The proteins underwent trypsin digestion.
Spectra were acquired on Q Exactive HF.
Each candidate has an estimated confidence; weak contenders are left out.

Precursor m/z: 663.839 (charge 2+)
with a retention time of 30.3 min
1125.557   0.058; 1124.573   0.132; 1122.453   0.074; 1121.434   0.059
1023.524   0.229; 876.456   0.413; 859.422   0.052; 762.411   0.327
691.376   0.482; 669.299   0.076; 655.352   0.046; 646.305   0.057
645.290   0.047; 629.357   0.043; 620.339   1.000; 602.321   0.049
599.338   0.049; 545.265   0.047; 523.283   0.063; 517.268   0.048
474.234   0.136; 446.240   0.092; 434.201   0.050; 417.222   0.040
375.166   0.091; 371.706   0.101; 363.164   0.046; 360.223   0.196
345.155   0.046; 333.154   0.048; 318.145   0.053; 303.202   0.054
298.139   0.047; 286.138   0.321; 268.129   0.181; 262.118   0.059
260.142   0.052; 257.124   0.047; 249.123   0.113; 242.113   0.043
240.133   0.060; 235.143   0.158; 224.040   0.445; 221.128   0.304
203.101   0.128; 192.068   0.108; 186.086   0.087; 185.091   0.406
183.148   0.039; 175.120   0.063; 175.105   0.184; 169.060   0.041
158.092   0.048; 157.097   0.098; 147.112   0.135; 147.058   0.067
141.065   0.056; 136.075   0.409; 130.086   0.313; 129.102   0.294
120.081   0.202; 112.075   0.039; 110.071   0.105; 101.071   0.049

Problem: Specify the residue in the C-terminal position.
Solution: K, that is, lysine.

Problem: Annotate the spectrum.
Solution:
  147.112 y1 +K
  303.202 y3 +GV
  360.223 y4 +G
  523.283 y5 +Y
  620.339 y6 +P
  691.376 y7 +A
  762.411 y8 +A
  876.456 y9 +N
  1023.524 y10 +F
  1124.573 y11 +T
  203.101 b2 +TT
  129.102 y1-H2O
  130.086 y1-NH3
  859.422 y9-NH3
  185.091 b2-H2O
  286.138 b3-H2O
  175.105 a2
  157.097 int(GV)
  158.092 int(NA-CO)
  186.086 int(NA)
  221.128 int(TF-CO)
  240.133 int(AAP)
  249.123 int(TF)
  257.124 int(NAA)
  262.118 int(FN)
  318.145 int(PYG)
  333.154 int(FNA)
  345.155 int(TFN-H2O)
  363.164 int(TFN)
  375.166 int(PYGG)
  434.201 int(TFNA)
  474.234 int(PYGGV)
  120.081 imm. F
  136.075 imm. Y

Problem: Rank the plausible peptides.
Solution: TTTFNAAPYGGVK
Estimated confidence: almost certain, 99%

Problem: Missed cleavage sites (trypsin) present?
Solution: Zero.

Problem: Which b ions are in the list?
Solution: b2.

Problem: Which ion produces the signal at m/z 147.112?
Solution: The peak at m/z 147.112 is the ion y1, which here means the last residue (K), charge 1+.

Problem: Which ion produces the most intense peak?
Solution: The signal at m/z 620.339 corresponds to y6, namely the last 6 residues (PYGGVK), charge 1+.